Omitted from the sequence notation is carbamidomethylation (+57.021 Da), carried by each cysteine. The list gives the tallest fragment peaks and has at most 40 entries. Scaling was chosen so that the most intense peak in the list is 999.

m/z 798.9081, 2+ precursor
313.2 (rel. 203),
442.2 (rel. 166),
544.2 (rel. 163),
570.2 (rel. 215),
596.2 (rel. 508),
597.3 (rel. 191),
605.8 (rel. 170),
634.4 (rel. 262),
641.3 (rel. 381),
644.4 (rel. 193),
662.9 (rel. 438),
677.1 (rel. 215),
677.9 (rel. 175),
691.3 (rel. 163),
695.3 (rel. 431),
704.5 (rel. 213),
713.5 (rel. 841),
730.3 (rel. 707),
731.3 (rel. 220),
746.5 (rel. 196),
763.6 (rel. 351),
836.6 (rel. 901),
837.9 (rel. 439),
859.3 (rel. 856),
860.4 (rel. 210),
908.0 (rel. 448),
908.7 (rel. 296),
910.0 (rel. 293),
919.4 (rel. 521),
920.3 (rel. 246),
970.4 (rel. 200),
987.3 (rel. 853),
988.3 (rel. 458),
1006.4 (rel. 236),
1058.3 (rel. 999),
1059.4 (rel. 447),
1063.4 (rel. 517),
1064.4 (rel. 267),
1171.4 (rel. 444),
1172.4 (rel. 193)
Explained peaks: 313.2: y2 +QR[Label:13C(6)15N(4)], 442.2: y3 +E, 570.2: y4 +Q, 730.3: y5 +C, 859.3: y6 +E, 987.3: y7 +Q, 1058.3: y8 +A, 1171.4: y9 +L, 970.4: y7-17, 731.3: y5 M+1, 860.4: y6 M+1, 988.3: y7 M+1, 1059.4: y8 M+1, 1172.4: y9 M+1
Best hit: LLAQLAQECQEQR[Label:13C(6)15N(4)]
Chance of being right: 0.99
Modifications: a heavy SILAC label on R13
Formula: C59[13C]6H111N17[15N]4O23S
Monoisotopic mass: 1595.7965 Da
Precursor error: +3.2 ppm
Explained intensity: 41%
Protein: 1-phosphatidylinositol 4,5-bisphosphate phosphodiesterase beta-3 (PLCB3, Q01970)
Location: 1168-1180
Organism: Homo sapiens
Precursor neutral mass: 1595.802 Da

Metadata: The sample comes from Homo sapiens. Sample conditions: strain: RPE-1; material: cell lysate; extract: GFP nanotrap immunoprecipitation; silac channels: GFP (light), GFP-SNX3 (medium), GFP-SNX12 (heavy). The digestion used trypsin. The mass spectrometer used was LTQ Orbitrap Velos, with CID as the fragmentation method. Expect fragment mass errors of up to 0.5 m/z.